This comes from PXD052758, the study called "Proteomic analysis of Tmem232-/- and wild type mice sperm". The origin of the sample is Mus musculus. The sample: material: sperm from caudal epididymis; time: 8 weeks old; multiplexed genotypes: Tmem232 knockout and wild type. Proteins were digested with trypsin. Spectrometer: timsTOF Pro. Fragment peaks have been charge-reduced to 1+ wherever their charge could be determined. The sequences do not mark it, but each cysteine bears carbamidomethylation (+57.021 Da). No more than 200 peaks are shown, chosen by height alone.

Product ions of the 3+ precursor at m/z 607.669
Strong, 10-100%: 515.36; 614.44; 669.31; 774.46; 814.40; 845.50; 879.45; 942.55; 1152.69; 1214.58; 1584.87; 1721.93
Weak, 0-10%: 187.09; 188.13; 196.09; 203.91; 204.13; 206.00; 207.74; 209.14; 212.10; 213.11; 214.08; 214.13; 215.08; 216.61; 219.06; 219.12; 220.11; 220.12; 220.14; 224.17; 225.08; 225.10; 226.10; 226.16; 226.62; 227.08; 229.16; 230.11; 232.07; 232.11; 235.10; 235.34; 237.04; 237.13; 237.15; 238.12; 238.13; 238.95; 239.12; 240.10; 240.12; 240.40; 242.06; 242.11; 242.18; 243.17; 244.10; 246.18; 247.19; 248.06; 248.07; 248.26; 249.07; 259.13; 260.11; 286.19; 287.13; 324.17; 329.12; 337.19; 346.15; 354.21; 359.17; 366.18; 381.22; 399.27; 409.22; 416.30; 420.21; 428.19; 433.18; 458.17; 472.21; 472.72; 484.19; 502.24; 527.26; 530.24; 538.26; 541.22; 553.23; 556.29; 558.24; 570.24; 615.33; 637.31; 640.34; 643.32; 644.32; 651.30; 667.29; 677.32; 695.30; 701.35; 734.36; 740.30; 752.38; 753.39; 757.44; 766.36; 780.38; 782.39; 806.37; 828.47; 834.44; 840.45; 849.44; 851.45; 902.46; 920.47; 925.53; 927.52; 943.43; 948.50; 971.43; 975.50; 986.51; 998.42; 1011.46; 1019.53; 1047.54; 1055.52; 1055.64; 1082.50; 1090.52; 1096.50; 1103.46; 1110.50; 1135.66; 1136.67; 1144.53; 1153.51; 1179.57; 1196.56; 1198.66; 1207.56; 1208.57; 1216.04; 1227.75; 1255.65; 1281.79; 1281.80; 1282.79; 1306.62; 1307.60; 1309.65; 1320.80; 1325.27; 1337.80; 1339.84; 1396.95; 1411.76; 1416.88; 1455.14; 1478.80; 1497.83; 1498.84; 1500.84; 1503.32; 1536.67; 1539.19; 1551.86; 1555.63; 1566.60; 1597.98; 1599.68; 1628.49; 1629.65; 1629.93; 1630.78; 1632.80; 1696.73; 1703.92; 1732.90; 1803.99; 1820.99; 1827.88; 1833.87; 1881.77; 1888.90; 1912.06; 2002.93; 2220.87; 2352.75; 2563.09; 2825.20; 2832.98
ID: VHSCGKPIPACVVLKR
Confidence: 99%
PTMs: only the fixed ones
Formula: C79H137N25O20S2
Bond coverage: 13 of 15
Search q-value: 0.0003
Measured neutral mass: 1819.985 Da
Interpreted peaks: 942.55 -> y8; 845.50 -> y7; 774.46 -> y6; 1152.69 -> y10; 669.31 -> b6; 614.44 -> y5; 879.45 -> b8; 515.36 -> y4; 1584.87 -> y14; 1721.93 -> y15; 851.45 -> a8; 766.36 -> b7; 925.53 -> y8-NH3; 428.19 -> internal PACV; 541.22 -> b5; 416.30 -> y3; 237.13 -> b2; 1497.83 -> y13; 527.26 -> internal PACVV; 1055.64 -> y9; 1703.92 -> y15-H2O; 484.19 -> b4; 1820.99 -> precursor; 651.30 -> b6-H2O; 433.18 -> internal SCGK; 828.47 -> y7-NH3; 346.15 -> internal CGK; 329.12 -> internal PAC; 640.34 -> internal PACVVL; 757.44 -> y6-NH3; 324.17 -> b3; 359.17 -> internal CVV; 1179.57 -> a11; 399.27 -> y3-NH3; 1337.80 -> y12; 286.19 -> y2-NH3; 225.10 -> internal HS; 1135.66 -> y10-NH3; 260.11 -> internal CV; 1136.67 -> y10-NH3 M+1; 1047.54 -> b10; 248.07 -> internal SC; 1207.56 -> b11; 238.13 -> b2 M+1; 209.14 -> a2; 226.10 -> internal HS M+1; 219.12 -> b2-H2O; 226.16 -> internal KP; 232.07 -> internal AC; 249.07 -> internal SC M+1; 1498.84 -> y13 M+1; 1306.62 -> b12